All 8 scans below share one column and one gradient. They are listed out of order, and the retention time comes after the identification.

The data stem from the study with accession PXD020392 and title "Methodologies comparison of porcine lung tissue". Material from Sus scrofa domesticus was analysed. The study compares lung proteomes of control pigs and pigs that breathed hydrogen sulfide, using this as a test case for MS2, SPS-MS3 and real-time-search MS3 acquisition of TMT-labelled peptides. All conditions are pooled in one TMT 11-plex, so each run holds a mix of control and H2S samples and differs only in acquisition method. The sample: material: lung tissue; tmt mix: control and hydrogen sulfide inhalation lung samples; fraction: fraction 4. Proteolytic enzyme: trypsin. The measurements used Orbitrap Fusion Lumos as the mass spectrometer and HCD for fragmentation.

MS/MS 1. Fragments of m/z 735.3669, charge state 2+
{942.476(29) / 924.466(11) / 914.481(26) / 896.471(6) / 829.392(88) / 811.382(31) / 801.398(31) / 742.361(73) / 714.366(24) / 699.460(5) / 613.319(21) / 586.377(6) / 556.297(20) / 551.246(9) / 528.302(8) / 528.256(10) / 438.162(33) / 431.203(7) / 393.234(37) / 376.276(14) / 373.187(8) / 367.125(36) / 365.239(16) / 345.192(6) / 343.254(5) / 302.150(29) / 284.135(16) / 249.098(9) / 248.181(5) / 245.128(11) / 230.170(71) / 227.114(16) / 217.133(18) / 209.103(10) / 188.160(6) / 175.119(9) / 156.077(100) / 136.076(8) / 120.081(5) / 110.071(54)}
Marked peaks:
ion	m/z
y1+	156.077
b5+	829.392
b4+	742.361
cleaved tag	230.170
immonium H	110.071
b1+	393.234
b5-H2O+	811.382
a5+	801.398
internal PFG	302.150
b6+	942.476
a6+	914.481
a4+	714.366
b3+	613.319
b2+	556.297
internal PF-CO	217.133
y3+	284.135
a1+	365.239
y2+	227.114
b6-H2O+	924.466
internal PF	245.128
y5+	528.256
y2-H2O+	209.103
immonium Y	136.076
a2+	528.302
internal PFGA	373.187
y4+	431.203
immonium F	120.081
Candidate peptides: {"(+229.16)-YYGESLPFGAH": "near certain, 99%"}
Elution time: 123.7 minutes

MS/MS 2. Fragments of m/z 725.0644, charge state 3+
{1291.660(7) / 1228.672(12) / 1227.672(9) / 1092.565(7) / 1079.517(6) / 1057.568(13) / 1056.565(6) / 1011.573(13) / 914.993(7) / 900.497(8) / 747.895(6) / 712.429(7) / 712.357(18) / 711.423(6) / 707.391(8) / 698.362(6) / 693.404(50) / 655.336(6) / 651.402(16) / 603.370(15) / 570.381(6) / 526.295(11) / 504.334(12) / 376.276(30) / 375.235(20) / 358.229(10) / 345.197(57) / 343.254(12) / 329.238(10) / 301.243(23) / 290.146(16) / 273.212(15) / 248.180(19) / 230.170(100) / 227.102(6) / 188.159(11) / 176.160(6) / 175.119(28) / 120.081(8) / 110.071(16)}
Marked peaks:
ion	m/z
cleaved tag	230.170
b1+	345.197
y1+	376.276
b8++	712.357
y3+	651.402
y2+	504.334
b5++	526.295
internal SFK(+229.16)D	707.391
immonium F	120.081
y11++	914.993
b7-H2O+	1291.660
b7++	655.336
Candidate peptides: {"(+229.16)-N(+0.98)SFK(+229.16)DEENVFQK(+229.16)": "near certain, 99%"}
Elution time: 116.6 minutes

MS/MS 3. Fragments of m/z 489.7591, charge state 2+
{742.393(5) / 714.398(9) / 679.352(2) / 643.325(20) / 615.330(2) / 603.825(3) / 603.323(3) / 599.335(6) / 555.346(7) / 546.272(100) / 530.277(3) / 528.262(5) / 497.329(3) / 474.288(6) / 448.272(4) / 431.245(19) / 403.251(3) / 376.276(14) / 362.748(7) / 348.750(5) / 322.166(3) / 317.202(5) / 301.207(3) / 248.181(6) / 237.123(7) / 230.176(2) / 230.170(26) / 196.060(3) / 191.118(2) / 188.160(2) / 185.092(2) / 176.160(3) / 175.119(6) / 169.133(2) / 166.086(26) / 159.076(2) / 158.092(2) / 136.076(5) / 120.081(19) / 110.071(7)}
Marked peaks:
ion	m/z
b3+	546.272
cleaved tag	230.170
y1+	166.086
b4+	643.325
b2+	431.245
immonium F	120.081
a5+	714.398
y2+	237.123
b5+	742.393
b3-H2O+	528.262
b1+	317.202
a2+	403.251
a4+	615.330
Candidate peptides: {"(+229.16)-SNDPVAF": "near certain, 99%"}
Elution time: 103.3 minutes

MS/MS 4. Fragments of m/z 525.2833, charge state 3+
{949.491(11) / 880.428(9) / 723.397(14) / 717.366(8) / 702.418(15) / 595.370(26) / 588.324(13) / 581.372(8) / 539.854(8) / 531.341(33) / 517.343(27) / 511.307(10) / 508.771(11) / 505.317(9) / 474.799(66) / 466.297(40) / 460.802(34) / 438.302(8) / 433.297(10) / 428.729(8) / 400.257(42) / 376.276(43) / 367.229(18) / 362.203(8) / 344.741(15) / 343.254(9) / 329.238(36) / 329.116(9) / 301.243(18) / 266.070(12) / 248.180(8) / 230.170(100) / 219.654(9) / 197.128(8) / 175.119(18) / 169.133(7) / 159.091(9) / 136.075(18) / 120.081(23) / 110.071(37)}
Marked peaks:
ion	m/z
cleaved tag	230.170
b2+	466.297
immonium H	110.071
b1+	329.238
a1+	301.243
immonium Y	136.075
y1+	175.119
y4+	588.324
y6+	880.428
immonium W	159.091
y5+	717.366
a2+	438.302
Candidate peptides: {"(+229.16)-VHVEYEWNLR": "near certain, 99%"}
Elution time: 107.7 minutes

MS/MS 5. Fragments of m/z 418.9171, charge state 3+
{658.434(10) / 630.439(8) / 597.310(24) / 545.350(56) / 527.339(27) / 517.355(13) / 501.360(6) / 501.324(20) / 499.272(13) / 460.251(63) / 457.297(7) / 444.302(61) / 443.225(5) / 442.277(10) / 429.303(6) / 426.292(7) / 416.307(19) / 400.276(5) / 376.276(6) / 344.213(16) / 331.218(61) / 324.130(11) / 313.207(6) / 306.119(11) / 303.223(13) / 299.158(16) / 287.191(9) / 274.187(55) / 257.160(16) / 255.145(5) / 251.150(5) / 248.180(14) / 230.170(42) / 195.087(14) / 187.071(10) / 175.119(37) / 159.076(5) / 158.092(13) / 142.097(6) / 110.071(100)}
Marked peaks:
ion	m/z
immonium H	110.071
y4+	460.251
b1+	331.218
b2+	444.302
b3+	545.350
y2+	274.187
cleaved tag	230.170
y1+	175.119
b3-H2O+	527.339
y5+	597.310
a2+	416.307
y5++	299.158
y2-NH3+	257.160
internal HG	195.087
a1+	303.223
y1-NH3+	158.092
a3+	517.355
internal HGE	324.130
internal HGE-H2O	306.119
internal GE	187.071
b4+	658.434
a4+	630.439
b2-H2O+	426.292
y4-NH3+	443.225
internal LH	251.150
internal GE-CO	159.076
Candidate peptides: {"(+229.16)-TITLHGEVR": "near certain, 99%"}
Elution time: 60.2 minutes

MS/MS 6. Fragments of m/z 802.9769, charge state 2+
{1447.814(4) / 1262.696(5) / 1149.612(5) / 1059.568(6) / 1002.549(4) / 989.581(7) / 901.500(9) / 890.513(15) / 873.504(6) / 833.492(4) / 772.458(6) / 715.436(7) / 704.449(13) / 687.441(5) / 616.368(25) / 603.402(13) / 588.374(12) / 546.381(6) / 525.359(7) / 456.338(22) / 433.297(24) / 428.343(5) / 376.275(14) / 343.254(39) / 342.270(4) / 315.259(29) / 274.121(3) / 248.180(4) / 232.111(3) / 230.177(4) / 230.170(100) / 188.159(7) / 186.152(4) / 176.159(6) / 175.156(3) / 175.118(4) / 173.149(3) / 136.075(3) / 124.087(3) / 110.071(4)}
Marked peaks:
ion	m/z
cleaved tag	230.170
b1+	343.254
a1+	315.259
b3+	616.368
y2+	433.297
b2+	456.338
y7+	890.513
y1+	376.275
y5+	704.449
y4+	603.402
a3+	588.374
b6+	901.500
y8+	989.581
b4+	715.436
b5+	772.458
a6+	873.504
b8+	1059.568
y3+	546.381
y10+	1262.696
a4+	687.441
y9+	1149.612
a2+	428.343
b7+	1002.549
y6+	833.492
internal LC(+57.02)	274.121
Candidate peptides: {"(+229.16)-ILC(+57.02)VGETGIGK(+229.16)": "very likely, 85%", "(+229.16)-ILC(+57.02)VGETGLGK(+229.16)": "long shot, 10%"}
The I/L forms fit the peaks equally well.
Elution time: 123.4 minutes

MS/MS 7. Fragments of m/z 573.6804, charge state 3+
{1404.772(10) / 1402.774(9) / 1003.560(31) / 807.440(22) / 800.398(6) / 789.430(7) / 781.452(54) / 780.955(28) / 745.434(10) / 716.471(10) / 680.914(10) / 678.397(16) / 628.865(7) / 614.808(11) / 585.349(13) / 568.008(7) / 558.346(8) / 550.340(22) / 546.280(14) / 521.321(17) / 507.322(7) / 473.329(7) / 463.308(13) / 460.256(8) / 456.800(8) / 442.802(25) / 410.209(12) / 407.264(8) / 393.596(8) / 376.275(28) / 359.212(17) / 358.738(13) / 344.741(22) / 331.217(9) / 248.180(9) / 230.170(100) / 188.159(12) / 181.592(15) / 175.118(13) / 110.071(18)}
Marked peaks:
ion	m/z
cleaved tag	230.170
y7+	1003.560
y1+	376.275
y5+	807.440
y3+	550.340
b1+	359.212
b5++	521.321
y4+	678.397
y2+	463.308
b6++	585.349
b2++	358.738
y8++	680.914
b2+	716.471
a1+	331.217
b4++	456.800
b3++	407.264
parent-NH3+++	568.008
y5-H2O+	789.430
b7++	628.865
Candidate peptides: {"(+229.16)-EK(+229.16)PVEQSSK(+229.16)": "near certain, 99%"}
Elution time: 50.4 minutes

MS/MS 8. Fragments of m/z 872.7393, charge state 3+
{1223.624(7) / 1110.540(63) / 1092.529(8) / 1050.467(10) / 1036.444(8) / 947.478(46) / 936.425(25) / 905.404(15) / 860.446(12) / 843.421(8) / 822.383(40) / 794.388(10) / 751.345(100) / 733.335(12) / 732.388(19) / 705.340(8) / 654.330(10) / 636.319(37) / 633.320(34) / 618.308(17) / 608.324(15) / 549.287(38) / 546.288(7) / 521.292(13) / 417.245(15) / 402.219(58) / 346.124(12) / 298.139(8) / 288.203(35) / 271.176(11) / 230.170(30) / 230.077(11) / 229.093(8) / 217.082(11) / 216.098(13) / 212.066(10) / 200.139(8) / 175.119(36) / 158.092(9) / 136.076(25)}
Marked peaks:
ion	m/z
b5+	751.345
y9+	1110.540
b2+	402.219
y8+	947.478
b6+	822.383
b3+	549.287
b4+	636.319
y1+	175.119
y2+	288.203
y5+	633.320
cleaved tag	230.170
b7+	936.425
immonium Y	136.076
y6+	732.388
b4-H2O+	618.308
y3+	417.245
a4+	608.324
internal SQ	216.098
a3+	521.292
internal SEE	346.124
y7+	860.446
b5-H2O+	733.335
internal ND	230.077
internal SE	217.082
y2-NH3+	271.176
a6+	794.388
b8+	1050.467
y1-NH3+	158.092
y9-H2O+	1092.529
y7-NH3+	843.421
internal NN	229.093
y4+	546.288
y10+	1223.624
Candidate peptides: {"(+229.16)-GDFSN(+0.98)ANNNDNIYSQVSEELR": "near certain, 99%"}
Elution time: 143.9 minutes